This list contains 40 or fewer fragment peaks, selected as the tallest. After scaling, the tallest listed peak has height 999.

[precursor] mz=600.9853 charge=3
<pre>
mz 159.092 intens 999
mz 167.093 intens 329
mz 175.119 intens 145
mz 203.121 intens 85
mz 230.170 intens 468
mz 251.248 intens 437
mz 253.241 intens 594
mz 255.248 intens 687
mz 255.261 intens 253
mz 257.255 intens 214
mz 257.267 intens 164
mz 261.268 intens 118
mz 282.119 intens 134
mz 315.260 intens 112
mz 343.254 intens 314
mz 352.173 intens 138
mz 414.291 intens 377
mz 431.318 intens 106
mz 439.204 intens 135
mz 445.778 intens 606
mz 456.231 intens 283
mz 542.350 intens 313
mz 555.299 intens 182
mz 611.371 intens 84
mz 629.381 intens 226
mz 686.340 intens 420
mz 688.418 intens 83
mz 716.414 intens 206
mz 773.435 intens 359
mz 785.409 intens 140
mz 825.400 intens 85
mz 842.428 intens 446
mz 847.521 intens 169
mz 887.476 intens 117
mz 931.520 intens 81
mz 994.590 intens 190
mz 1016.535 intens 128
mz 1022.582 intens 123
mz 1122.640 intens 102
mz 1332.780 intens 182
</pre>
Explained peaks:
- 175.119: y1 +R
- 456.231: y3 +SH[+57.0215]
- 555.299: y4 +V
- 686.340: y5 +M
- 785.409: y6 +V
- 842.428: y7 +G
- 343.254: b1 +[+229.1629]-L
- 414.291: b2 +A
- 542.350: b3 +Q
- 629.381: b4 +S
- 716.414: b5 +S
- 773.435: b6 +G
- 1016.535: b8 +WG
- 352.173: y2-NH3
- 439.204: y3-NH3
- 825.400: y7-NH3
- 611.371: b4-H2O
- 315.260: a1
- 688.418: a5
- 282.119: int. SH[+57.0215]
- 159.092: imm. W
- 230.170: intact tag
Proposed peptides:
* [+229.1629]-LAQSSGWGVMVSH[+57.0215]R (0.75)
Observed mass: 1799.934 Da

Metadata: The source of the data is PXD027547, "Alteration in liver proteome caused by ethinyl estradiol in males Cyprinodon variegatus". Sample origin: Cyprinodon variegatus. Recorded for this sample: run type: fraction series; material: liver; sex: male; TMT mix: 5 ethinyl estradiol 100 ng/L pools and 5 solvent control (DMSO) pools; time: 7 days exposure. Protease used: trypsin. The instrument used was LTQ Orbitrap Elite.